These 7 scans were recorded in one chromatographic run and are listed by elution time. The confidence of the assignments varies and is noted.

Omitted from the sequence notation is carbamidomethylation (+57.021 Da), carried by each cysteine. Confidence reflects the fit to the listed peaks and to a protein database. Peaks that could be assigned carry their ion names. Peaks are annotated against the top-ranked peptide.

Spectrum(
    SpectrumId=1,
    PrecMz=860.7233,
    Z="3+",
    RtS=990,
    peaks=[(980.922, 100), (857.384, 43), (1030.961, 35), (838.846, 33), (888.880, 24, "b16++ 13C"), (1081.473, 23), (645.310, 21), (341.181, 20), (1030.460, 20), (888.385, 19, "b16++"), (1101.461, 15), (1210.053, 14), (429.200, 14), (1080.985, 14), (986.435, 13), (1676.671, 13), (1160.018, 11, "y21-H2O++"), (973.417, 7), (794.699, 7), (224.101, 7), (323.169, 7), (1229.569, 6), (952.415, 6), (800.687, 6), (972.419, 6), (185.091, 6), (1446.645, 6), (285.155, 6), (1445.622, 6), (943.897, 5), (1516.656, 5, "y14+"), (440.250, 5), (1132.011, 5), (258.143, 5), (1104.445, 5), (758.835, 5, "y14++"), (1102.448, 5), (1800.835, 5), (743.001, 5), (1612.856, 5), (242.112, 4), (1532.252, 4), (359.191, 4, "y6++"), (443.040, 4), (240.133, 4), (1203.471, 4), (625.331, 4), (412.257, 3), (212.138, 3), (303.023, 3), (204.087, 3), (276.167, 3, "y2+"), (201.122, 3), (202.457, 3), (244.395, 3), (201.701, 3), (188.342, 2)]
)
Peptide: Q[Deamidated]LCSRSRSSSGSSPCHSWSPATR selected as M+1
How sure: about even
Competing matches: QLCSRSRSSSGSSPCHSWSPATR selected as M+2 (less likely)
A deamidated peptide is hard to tell from a heavier isotope of the unmodified one.

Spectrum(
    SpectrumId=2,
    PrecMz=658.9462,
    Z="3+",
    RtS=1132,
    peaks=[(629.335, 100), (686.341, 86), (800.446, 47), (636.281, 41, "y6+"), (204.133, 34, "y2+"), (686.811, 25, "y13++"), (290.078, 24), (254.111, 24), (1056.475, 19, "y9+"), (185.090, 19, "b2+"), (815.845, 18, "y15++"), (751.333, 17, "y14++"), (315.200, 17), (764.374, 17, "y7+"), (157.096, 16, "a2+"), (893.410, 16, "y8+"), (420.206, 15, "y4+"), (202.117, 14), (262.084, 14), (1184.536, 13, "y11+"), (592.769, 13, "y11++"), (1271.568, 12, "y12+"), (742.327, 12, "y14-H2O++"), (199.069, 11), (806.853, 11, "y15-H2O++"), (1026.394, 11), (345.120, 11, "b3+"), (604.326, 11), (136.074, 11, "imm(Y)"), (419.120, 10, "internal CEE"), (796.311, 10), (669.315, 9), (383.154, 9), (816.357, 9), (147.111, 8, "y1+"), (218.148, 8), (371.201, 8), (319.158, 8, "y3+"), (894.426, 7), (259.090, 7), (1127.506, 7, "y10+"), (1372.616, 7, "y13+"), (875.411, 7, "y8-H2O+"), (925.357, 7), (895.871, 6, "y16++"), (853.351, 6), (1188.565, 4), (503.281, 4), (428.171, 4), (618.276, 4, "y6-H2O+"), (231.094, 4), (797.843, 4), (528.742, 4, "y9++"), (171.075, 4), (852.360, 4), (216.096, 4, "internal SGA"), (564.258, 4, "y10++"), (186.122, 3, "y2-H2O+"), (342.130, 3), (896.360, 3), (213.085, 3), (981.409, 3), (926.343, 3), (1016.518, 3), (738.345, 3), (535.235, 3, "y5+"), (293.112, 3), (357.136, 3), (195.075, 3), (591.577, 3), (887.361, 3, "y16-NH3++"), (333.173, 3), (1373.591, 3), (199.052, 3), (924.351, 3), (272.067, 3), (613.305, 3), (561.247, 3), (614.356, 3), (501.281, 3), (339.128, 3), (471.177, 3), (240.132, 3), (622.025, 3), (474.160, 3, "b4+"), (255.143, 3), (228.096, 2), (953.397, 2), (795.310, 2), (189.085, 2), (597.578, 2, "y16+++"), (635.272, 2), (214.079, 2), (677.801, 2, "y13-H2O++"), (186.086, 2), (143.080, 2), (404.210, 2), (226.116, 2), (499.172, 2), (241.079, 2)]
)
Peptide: [Formyl]-GVCEETSGAYEKTDTDGK
How sure: more likely than not

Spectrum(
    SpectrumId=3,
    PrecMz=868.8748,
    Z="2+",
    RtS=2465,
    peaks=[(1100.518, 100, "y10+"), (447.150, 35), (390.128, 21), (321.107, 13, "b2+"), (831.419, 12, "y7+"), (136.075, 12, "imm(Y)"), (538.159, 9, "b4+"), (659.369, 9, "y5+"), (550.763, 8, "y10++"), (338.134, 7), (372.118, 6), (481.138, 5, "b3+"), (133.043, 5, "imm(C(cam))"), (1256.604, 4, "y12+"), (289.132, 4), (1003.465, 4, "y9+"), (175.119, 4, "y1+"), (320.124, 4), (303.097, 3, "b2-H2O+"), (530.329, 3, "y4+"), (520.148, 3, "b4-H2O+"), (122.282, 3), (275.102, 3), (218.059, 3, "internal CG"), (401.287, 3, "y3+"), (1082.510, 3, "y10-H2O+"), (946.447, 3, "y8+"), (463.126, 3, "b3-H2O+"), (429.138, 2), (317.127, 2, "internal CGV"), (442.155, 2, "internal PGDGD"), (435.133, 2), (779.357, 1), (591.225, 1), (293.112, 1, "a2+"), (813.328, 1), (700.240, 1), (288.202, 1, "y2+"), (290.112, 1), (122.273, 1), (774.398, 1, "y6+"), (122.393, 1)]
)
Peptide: [Formyl]-EYCGVPGDGDEELLR
How sure: highly likely
Elemental formula: C72H109N19O29S; Theoretical neutral mass: 1735.7359 Da; Taxon: Homo sapiens

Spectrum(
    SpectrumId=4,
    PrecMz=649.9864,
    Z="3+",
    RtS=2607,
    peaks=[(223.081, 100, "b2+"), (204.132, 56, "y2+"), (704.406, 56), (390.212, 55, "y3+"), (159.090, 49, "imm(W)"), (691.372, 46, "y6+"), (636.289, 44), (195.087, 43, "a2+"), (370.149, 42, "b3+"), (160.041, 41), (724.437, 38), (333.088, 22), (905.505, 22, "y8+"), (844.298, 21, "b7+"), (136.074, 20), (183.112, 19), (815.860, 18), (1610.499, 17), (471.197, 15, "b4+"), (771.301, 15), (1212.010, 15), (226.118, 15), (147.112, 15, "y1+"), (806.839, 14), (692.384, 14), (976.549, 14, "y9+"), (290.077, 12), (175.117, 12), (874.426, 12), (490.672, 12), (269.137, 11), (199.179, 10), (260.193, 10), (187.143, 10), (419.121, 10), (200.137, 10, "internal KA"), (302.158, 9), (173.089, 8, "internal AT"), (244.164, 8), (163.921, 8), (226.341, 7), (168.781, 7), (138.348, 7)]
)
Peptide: [Formyl]-GHFTEEDKATITSLWGK
How sure: highly likely
Elemental formula: C87H130N22O29; Theoretical neutral mass: 1946.9374 Da

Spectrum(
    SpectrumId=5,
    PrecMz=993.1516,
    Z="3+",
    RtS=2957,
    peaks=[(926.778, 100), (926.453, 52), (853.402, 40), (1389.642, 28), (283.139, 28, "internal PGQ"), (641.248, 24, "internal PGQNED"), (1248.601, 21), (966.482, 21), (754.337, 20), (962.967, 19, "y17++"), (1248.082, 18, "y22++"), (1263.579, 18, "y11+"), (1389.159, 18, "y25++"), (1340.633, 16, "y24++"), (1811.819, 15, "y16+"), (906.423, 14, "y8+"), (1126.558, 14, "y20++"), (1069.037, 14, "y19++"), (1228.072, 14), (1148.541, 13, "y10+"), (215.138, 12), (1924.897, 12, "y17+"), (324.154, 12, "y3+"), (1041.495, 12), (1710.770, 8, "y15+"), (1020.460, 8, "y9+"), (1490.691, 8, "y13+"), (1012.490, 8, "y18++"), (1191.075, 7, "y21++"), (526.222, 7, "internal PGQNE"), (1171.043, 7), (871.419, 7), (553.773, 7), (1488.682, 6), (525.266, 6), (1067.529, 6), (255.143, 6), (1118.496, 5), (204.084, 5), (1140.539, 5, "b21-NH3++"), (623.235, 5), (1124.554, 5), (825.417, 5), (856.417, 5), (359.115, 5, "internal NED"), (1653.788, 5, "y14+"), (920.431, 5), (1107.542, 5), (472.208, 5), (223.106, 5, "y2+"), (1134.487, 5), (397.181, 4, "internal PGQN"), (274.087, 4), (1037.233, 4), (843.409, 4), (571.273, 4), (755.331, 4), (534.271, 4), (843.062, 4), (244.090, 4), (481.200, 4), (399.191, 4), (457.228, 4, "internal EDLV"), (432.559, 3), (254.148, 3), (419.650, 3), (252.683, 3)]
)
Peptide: SLPGQNEDLVLTGYQVDKNKD[Dehydrated]DELTGF
How sure: less likely
Competing matches: SLPGQNEDLVLTGYQVDKNKDD[Dehydrated]ELTGF (less likely); SLPGQNEDLVLTGYQVDKNKDDE[Dehydrated]LTGF (less likely)
The doubt is over which residue is modified.

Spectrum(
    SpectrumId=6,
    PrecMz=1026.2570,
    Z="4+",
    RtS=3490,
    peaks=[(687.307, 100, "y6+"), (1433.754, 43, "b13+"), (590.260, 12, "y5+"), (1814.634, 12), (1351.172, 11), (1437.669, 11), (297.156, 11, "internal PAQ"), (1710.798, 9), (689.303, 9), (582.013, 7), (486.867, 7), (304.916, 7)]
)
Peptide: ITSVVQQHQEALVPAQPQLNVCNWAVMNWAPPGCEK selected as M+2
How sure: about even

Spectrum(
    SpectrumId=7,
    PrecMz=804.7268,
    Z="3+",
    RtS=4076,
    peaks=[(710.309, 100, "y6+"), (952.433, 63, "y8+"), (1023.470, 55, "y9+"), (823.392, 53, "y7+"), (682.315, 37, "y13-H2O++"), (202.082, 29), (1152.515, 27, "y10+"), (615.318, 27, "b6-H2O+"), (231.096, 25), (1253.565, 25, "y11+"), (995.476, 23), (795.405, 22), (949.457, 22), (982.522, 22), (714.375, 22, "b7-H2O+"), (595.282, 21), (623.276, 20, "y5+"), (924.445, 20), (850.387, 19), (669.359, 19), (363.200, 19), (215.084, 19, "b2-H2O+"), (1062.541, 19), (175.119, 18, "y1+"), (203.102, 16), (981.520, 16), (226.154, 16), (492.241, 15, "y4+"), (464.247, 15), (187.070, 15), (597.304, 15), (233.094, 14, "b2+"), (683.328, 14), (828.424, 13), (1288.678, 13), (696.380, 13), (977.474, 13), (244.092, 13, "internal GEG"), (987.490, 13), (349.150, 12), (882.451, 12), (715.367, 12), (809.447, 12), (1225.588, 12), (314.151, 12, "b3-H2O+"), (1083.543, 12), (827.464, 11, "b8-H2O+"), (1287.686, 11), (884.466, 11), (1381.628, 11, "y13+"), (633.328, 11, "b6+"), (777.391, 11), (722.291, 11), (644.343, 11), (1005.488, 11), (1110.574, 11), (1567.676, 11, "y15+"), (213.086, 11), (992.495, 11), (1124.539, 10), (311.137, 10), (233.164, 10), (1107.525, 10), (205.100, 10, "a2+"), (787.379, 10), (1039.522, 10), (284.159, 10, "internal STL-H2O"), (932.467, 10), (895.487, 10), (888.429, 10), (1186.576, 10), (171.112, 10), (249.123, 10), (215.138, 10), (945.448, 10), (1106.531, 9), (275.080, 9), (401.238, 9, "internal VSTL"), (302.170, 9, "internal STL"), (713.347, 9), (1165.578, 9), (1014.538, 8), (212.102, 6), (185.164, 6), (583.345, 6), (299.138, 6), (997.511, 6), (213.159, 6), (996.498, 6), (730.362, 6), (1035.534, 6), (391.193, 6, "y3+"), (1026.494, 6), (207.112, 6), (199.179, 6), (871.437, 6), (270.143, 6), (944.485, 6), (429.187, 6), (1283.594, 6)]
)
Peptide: MTVSTLVLGEGATEAEISMTS[Formyl]TR
How sure: less likely
Competing matches: MTVSTLVLGEGATEAEISMTST[Formyl]R (less likely); MTVSTLVLGEGATEAEIS[Formyl]MTSTR (less likely); MTVSTLVLGEGATEAEISMT[Formyl]STR (less likely)
The doubt is over which residue is modified.
Taxon: Homo sapiens

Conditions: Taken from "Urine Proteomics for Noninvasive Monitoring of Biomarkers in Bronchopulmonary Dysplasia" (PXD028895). This sample is of Homo sapiens origin. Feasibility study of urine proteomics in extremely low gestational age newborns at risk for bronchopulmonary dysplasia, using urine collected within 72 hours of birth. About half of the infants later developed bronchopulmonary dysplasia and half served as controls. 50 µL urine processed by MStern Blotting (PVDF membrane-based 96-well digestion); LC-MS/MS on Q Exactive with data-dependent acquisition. The sample: material: urine; time: within 72 hours of birth; extract: MStern Blotting tryptic digest. Enzyme: trypsin. Spectra were acquired by HCD fragmentation; the instrument was Q Exactive.